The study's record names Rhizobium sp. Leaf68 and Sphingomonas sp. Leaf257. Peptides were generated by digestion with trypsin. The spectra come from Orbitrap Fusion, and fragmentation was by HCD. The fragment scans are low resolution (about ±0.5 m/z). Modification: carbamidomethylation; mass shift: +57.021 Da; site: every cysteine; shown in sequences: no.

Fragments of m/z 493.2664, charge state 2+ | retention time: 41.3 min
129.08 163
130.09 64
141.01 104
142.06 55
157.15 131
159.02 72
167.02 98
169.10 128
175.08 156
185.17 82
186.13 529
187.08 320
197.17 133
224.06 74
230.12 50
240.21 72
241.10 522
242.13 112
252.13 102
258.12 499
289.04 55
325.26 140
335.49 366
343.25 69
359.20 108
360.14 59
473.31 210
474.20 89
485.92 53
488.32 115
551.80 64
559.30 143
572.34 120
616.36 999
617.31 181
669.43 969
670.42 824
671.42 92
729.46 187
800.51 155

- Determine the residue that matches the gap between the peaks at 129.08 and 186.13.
  For a gap of 57.05, the match is glycine (G), with residue mass 57.02.

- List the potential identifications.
  GAGMPVLQGR (99%)

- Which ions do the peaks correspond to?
  175.08,y1
473.31,y4
572.34,y5
669.43,y6
335.49,y6(2+)
800.51,y7
129.08,b2
186.13,b3
157.15,y1-H2O
343.25,y3-NH3
169.10,b3-NH3
289.04,a4
474.20,y4 M+1

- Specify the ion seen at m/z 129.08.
  Ion: b2. m/z: 129.08. Corresponds to the first 2 residues (GA), charge 1+.

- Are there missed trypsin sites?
  No.

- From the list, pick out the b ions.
  b2 and b3.